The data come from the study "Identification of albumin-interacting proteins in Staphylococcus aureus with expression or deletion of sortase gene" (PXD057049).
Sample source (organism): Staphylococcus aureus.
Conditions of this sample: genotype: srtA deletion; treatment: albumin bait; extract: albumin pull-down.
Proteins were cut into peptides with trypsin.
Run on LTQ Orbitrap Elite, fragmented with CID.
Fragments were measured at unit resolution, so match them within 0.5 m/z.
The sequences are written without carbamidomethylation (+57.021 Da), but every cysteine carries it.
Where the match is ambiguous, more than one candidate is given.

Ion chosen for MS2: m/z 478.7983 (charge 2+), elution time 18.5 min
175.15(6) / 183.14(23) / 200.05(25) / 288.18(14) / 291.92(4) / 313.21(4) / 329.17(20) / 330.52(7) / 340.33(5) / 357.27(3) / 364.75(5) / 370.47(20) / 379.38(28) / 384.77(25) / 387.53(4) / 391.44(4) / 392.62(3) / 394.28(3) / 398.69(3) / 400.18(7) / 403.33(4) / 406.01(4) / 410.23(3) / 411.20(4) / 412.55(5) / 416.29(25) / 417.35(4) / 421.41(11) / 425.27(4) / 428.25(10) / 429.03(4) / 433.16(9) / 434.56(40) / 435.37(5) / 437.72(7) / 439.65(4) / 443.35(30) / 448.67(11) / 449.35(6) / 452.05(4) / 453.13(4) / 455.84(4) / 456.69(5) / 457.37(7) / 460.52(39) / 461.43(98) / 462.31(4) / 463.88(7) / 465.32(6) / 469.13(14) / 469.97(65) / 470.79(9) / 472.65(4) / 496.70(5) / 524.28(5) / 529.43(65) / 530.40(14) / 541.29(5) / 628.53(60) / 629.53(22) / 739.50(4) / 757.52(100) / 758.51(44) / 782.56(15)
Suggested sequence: AQEVIKIR
Assignment confidence: secure, 99%
Mods: none
Calculated monoisotopic mass: 955.5815 Da
Matched intensity: 60%
Cleavages seen: 7 of 7
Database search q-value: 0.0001
Taxon: Staphylococcus aureus
Residues the ladder does not order: none
Fragment matches:
y1	175.15
b2-NH3	183.14
b2	200.05
y2	288.18
b3	329.17
y6-H2O 2+	370.47
y6 2+	379.38
b4-H2O	410.23
b4-NH3	411.20
y3	416.29
y3 isotope	417.35
b4	428.25
y7 2+	443.35
parent-H2O 2+	469.97
b5-NH3	524.28
y4	529.43
y4 isotope	530.40
b5	541.29
y5	628.53
y5 isotope	629.53
y6-H2O	739.50
y6	757.52
y6 isotope	758.51
b7	782.56